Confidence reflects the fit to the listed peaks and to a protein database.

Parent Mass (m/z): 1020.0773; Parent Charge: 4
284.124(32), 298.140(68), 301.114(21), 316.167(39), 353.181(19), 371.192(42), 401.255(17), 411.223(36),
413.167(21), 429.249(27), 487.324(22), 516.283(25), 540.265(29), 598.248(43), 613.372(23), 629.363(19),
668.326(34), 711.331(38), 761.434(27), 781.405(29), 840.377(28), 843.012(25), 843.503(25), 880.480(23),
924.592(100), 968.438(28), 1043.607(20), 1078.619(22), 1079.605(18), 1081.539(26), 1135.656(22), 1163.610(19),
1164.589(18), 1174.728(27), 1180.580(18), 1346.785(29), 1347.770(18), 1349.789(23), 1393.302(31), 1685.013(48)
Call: NADPAELEQIVLSPAFILAAESLPKIGDLHPQIVNLLK (very likely)
PTMs: none; Monoisotopic mass: 4076.2562 Da; Error: +5.9 ppm; Cleavages seen: 12 of 37; Protein match: Collagen alpha-3(VI) chain (COL6A3, P12111); Species: Homo sapiens; Precursor neutral mass: 4076.280 Da; Order taken from the database: N1-D3, P4-E6, I10-V11, L12-L18, A19-L23, P24-I26, G27-D28, L29-H30, P31-V34, N35-K38
Identified fragments:
284.124(32) int(ADP), 298.140(68) int(PAE), 301.114(21) b3, 316.167(39) int(PAF), 353.181(19) int(LEQ-H2O), 371.192(42) int(LEQ), 401.255(17) n/a, 411.223(36) int(PAEL),
413.167(21) int(DPAE), 429.249(27) int(PAFI), 487.324(22) y4, 516.283(25) n/a, 540.265(29) int(PAELE), 598.248(43) b6, 613.372(23) int(PAFILA), 629.363(19) n/a,
668.326(34) int(PAELEQ), 711.331(38) b7, 761.434(27) n/a, 781.405(29) n/a, 840.377(28) b8, 843.012(25) y15²⁺, 843.503(25) n/a, 880.480(23) n/a,
924.592(100) y8, 968.438(28) b9, 1043.607(20) n/a, 1078.619(22) y20²⁺, 1079.605(18) n/a, 1081.539(26) n/a, 1135.656(22) n/a, 1163.610(19) n/a,
1164.589(18) n/a, 1174.728(27) y10, 1180.580(18) b11, 1346.785(29) y12, 1347.770(18) n/a, 1349.789(23) n/a, 1393.302(31) n/a, 1685.013(48) y15

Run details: The sample was obtained from Homo sapiens. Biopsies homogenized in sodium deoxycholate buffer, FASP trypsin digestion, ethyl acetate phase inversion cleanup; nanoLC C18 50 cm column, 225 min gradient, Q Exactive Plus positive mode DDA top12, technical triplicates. Digestion protease: trypsin. Ion dissociation was performed by HCD.